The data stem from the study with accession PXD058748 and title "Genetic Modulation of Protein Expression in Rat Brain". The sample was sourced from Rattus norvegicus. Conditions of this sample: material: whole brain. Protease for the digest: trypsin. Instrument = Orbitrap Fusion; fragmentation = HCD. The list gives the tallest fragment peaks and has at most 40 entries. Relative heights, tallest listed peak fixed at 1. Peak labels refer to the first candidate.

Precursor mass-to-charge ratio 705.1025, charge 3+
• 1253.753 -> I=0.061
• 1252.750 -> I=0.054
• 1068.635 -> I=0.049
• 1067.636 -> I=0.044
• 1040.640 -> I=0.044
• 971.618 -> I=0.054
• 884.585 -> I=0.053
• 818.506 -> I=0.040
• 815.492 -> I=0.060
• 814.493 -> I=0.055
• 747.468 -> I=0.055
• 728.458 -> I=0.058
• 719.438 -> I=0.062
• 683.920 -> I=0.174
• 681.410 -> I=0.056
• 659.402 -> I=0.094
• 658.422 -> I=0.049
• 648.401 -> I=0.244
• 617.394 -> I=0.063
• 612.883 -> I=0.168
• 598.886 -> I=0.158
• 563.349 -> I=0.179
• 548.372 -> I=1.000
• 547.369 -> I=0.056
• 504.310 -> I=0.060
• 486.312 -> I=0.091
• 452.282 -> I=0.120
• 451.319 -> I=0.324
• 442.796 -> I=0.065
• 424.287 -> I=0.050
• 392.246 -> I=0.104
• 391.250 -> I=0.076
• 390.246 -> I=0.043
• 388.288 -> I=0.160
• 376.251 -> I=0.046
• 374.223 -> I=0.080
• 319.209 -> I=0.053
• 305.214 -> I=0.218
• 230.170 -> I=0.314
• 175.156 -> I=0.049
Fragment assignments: tag ion 305.21; a(1) 424.29; b(2)++ 442.80; y(1) 451.32; b(1) 452.28; b(3)++ 486.31; y(2) 548.37; b(5)++ 563.35; b(6)++ 612.88; K[+304.2071]SP internal 617.39; b(7)++ 648.40; y(3)-H2O 658.42; y(3)-NH3 659.40; b(8)++ 683.92; b(9)++ 719.44; y(4) 747.47; y(5) 818.51; b(2) 884.59; b(3) 971.62
Top candidate: [+304.2071]-FK[+304.2071]SPGVAAAQPK[+304.2071] [near certain, 99%]
Mods: a TMTpro tag on the N-terminus, a TMTpro tag on K2 and a TMTpro tag on K12; Molecular formula: C79[13C]21H164N18[15N]6O24; Calculated mass: 2112.2877 Da; Bond coverage: 10 of 11; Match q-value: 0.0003; Protein: Electrogenic aspartate/glutamate antiporter SLC25A12, mitochondrial (Slc25a12, F1LX07); Residues: 659-670; Neutral mass: 2112.286 Da